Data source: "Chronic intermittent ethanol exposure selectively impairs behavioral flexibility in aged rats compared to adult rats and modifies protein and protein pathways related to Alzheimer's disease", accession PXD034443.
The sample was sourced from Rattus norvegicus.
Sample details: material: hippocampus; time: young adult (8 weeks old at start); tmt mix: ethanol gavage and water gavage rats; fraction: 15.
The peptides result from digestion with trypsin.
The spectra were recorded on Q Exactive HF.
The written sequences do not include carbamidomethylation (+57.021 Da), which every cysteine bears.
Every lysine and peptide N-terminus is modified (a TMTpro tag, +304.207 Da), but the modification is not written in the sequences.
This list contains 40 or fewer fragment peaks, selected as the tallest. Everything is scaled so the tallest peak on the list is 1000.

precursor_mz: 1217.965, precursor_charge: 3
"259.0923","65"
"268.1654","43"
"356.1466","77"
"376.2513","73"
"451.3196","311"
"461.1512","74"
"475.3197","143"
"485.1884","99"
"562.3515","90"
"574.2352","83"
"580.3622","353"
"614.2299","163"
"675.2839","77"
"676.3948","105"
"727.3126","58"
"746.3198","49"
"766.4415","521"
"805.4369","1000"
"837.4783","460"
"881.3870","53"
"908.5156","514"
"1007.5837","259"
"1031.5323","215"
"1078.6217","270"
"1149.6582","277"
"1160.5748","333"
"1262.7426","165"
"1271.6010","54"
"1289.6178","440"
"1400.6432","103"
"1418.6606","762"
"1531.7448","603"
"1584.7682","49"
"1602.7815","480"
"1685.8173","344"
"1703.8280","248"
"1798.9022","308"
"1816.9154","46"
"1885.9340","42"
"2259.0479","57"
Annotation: 451.32 -> y1; 580.36 -> y2; 766.44 -> y3; 837.48 -> y4; 908.52 -> y5; 1007.58 -> y6; 1078.62 -> y7; 1149.66 -> y8; 1262.74 -> y9; 376.25 -> b1; 475.32 -> b2; 562.35 -> b3; 676.39 -> b4; 805.44 -> b5; 1031.53 -> b7; 1160.57 -> b8; 1289.62 -> b9; 1418.66 -> b10; 1531.74 -> b11; 1602.78 -> b12; 1703.83 -> b13; 1816.92 -> b14; 1271.60 -> b9-H2O; 1400.64 -> b10-H2O; 1584.77 -> b12-H2O; 1685.82 -> b13-H2O; 1798.90 -> b14-H2O; 1885.93 -> b15-H2O; 2259.05 -> b18-H2O; 259.09 -> int(EE); 356.15 -> int(EPE); 461.15 -> int(SEED); 485.19 -> int(EPEE); 614.23 -> int(PEEEE); 727.31 -> int(PEEEEL)
Top candidate: AVSNEPEEEELATLSEEDIIAAVAAWEK [very high]
Cleavages seen: 22 of 27; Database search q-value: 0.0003; From protein: Methionine--tRNA ligase, cytoplasmic (Mars1, D3Z941); Protein positions: 217-244; Neutral mass: 3650.873 Da; Order not fixed by the main ion series: P6-E7, S15-I19